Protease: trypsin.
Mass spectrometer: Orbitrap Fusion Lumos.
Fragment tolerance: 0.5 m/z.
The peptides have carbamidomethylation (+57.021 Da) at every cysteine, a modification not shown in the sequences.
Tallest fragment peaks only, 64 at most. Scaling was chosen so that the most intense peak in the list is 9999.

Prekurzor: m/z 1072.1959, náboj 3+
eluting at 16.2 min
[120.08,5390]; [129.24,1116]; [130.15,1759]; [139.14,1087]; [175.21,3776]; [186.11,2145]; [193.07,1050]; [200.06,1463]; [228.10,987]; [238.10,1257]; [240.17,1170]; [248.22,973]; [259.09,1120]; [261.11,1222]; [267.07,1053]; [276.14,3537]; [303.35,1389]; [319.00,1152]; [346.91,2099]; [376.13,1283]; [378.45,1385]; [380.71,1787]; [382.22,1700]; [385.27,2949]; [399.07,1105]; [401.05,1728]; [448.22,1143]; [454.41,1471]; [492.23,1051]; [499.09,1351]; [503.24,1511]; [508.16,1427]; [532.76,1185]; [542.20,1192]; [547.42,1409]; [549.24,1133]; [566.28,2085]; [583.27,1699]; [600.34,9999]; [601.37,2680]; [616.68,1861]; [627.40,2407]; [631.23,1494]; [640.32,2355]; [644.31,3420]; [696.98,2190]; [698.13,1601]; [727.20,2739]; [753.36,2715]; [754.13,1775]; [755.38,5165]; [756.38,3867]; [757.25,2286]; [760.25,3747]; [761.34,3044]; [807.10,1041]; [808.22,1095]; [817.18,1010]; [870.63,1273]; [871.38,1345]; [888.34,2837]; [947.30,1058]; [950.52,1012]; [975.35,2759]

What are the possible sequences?
1) DLRLEQPYFSANAQFFQALSQCPSLQR, 0.99

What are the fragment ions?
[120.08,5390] imm(F); [129.24,1116] n/a; [130.15,1759] n/a; [139.14,1087] n/a; [175.21,3776] y1; [186.11,2145] n/a; [193.07,1050] b3^2; [200.06,1463] n/a; [228.10,987] n/a; [238.10,1257] n/a; [240.17,1170] n/a; [248.22,973] n/a; [259.09,1120] n/a; [261.11,1222] n/a; [267.07,1053] n/a; [276.14,3537] n/a; [303.35,1389] y2; [319.00,1152] n/a; [346.91,2099] n/a; [376.13,1283] n/a; [378.45,1385] b6^2; [380.71,1787] n/a; [382.22,1700] n/a; [385.27,2949] b3; [399.07,1105] n/a; [401.05,1728] n/a; [448.22,1143] n/a; [454.41,1471] n/a; [492.23,1051] n/a; [499.09,1351] n/a; [503.24,1511] y4; [508.16,1427] n/a; [532.76,1185] n/a; [542.20,1192] n/a; [547.42,1409] n/a; [549.24,1133] n/a; [566.28,2085] n/a; [583.27,1699] y5-NH3; [600.34,9999] y5; [601.37,2680] y5 M+1; [616.68,1861] n/a; [627.40,2407] b5; [631.23,1494] n/a; [640.32,2355] n/a; [644.31,3420] y11^2; [696.98,2190] n/a; [698.13,1601] n/a; [727.20,2739] n/a; [753.36,2715] b13^2; [754.13,1775] n/a; [755.38,5165] b6; [756.38,3867] n/a; [757.25,2286] n/a; [760.25,3747] y6; [761.34,3044] n/a; [807.10,1041] n/a; [808.22,1095] n/a; [817.18,1010] n/a; [870.63,1273] n/a; [871.38,1345] y7-NH3; [888.34,2837] y7; [947.30,1058] n/a; [950.52,1012] n/a; [975.35,2759] y8

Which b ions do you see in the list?
b3, b5, b6 and b13.

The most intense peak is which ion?
m/z: 600.34 | Ion: y5 | Description: the last 5 residues (PSLQR), charge 1+